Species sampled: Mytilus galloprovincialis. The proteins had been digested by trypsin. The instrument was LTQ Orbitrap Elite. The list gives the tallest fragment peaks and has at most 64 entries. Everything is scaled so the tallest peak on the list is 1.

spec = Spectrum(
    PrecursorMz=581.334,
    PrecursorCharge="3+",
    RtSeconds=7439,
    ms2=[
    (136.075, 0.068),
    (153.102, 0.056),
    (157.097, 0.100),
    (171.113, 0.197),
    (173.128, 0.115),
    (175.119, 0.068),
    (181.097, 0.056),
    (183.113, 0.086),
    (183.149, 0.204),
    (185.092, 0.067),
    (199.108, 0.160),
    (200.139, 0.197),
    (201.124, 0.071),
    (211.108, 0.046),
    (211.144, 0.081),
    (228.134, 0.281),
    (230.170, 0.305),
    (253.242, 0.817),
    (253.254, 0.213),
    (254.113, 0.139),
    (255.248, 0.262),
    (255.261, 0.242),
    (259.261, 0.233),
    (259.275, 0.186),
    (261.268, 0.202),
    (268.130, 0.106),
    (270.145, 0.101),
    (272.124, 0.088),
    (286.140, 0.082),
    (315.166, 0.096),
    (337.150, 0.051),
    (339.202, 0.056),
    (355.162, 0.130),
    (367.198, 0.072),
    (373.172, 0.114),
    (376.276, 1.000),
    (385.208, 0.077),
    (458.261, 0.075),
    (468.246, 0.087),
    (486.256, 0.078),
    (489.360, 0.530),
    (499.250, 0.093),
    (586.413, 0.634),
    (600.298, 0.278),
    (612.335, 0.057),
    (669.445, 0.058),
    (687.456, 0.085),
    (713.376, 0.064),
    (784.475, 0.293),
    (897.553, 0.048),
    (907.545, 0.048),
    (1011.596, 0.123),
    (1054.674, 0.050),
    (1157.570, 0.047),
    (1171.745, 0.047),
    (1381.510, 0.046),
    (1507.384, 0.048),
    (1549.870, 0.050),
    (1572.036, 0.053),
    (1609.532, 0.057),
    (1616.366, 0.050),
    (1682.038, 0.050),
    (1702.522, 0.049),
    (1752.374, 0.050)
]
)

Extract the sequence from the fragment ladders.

From precursor m/z 581.334 and charge 3+, the neutral mass comes to 1740.980 Da.

In the y series, reading runs from the C-terminus and begins at water plus a proton (19.018):
y1 376.276: +357.258 = K(+229.16)
y2 489.360: +113.084 = L/I
y3 586.413: +97.053 = P
y4 687.456: +101.043 = T
Last y ion to whole peptide (MH+): 1054.53 = residues left unassigned

b series, read from the N-terminus, beginning at a proton (1.007):
b2 199.108: +198.101 = a gap that fits P + T (order open)
b3 286.140: +87.032 = S
b4 373.172: +87.032 = S
b5 486.256: +113.084 = L/I
b6 600.298: +114.042 = N
b7 713.376: +113.078 = L/I

Joining the ladders at b 713.376 and y 687.456: 342.16 = a gap that fits R + W (order open)

Putting the steps together: {198.101}SSLNL{342.16}TPLK[TMT6plex]. This is not a full sequence. L stands for leucine or isoleucine, which have the same mass.

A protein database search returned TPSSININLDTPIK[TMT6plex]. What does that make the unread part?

TP accounts for the 198.101 gap (calc. 198.100).
NLD accounts for the 342.16 gap (calc. 342.154).
Calculated mass 1740.982 Da; observed 1740.980 Da.

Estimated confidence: 99%
Peak identities:
* 157.097 = int. PS-CO
* 171.113 = a2
* 173.128 = int. SI-CO
* 181.097 = b2-H2O
* 183.113 = int. SI-H2O
* 183.149 = int. PI-CO
* 185.092 = int. PS
* 199.108 = b2
* 200.139 = int. IN-CO
* 201.124 = int. SI
* 211.144 = int. PI
* 228.134 = int. IN
* 230.170 = cleaved tag
* 254.113 = int. PSS-H2O
* 268.130 = b3-H2O
* 272.124 = int. PSS
* 286.140 = b3
* 315.166 = int. SIN
* 355.162 = b4-H2O
* 373.172 = b4
* 376.276 = y1
* 385.208 = int. PSSI
* 458.261 = a5
* 468.246 = b5-H2O
* 486.256 = b5
* 489.360 = y2
* 499.250 = int. PSSIN
* 586.413 = y3
* 600.298 = b6
* 612.335 = int. PSSINI
* 669.445 = y4-H2O
* 687.456 = y4
* 713.376 = b7
* 784.475 = y5-H2O
* 897.553 = y6-H2O
* 1011.596 = y7-H2O